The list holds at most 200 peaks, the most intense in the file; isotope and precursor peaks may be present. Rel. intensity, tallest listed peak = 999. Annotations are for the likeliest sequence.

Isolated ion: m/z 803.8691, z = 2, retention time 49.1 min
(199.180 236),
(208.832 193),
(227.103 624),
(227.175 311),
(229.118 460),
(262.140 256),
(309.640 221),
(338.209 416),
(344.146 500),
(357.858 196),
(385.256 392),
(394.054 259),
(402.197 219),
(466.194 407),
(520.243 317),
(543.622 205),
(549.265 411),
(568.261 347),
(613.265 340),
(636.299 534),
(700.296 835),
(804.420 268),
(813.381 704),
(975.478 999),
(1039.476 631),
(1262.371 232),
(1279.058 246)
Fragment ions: 199.180 is internal LL-CO | 227.103 is internal PE | 227.175 is internal LL | 229.118 is internal LD | 262.140 is y(2) | 338.209 is b(3) | 344.146 is internal LDD | 402.197 is y(4)-CH4SO | 466.194 is y(4) | 520.243 is y(9) 2+ | 549.265 is y(5)-CH4SO | 568.261 is b(5) | 613.265 is y(5) | 636.299 is y(6)-CH4SO | 700.296 is y(6) | 813.381 is y(7) | 975.478 is y(9)-CH4SO | 1039.476 is y(9)
Match: (pyro)-QLLDDPELSFGM(ox)DK
Estimated probability: 99%
Monoisotopic mass: 1605.7232 Da
Matched intensity: 79%
Bond coverage: 7 of 13
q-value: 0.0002
Precursor neutral mass: 1605.724 Da
Order taken from the database: Q1-L3, P6-E7, G11-M12, D13-K14

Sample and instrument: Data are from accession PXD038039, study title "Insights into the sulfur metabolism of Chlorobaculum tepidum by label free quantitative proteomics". The specimen is from Chlorobaculum tepidum TLS. Proteins were subjected to digestion with trypsin. The method of fragmentation was HCD.